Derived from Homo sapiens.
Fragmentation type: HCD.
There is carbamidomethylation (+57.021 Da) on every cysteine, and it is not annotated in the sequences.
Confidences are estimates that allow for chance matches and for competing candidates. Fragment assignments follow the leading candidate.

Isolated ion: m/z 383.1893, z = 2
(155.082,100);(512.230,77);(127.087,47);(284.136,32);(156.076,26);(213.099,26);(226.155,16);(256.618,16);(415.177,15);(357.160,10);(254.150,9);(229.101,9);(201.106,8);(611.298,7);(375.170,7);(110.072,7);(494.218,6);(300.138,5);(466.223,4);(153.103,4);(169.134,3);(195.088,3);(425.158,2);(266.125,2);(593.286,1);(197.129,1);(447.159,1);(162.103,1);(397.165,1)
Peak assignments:
m/z 156.076: y1
m/z 213.099: y2
m/z 284.136: y3
m/z 415.177: y4
m/z 512.230: y5
m/z 256.618: y5²⁺
m/z 611.298: y6
m/z 155.082: b2
m/z 254.150: b3
m/z 195.088: y2-H2O
m/z 266.125: y3-H2O
m/z 397.165: y4-H2O
m/z 127.087: a2
m/z 226.155: a3
m/z 169.134: int(PV-CO)
m/z 197.129: int(PV)
m/z 201.106: int(PM-CO)
m/z 229.101: int(PM)
m/z 300.138: int(PMA)
m/z 357.160: int(PMAG)
m/z 110.072: immonium H
Likeliest peptide: GPVPMAGH
Reliability: confident
Modified residues: none
Formula: C33H52N10O9S
Calculated mass: 764.3639 Da
From protein: Protocadherin alpha-C2 (PCDHAC2, Q9Y5I4)
Protein positions: 341-348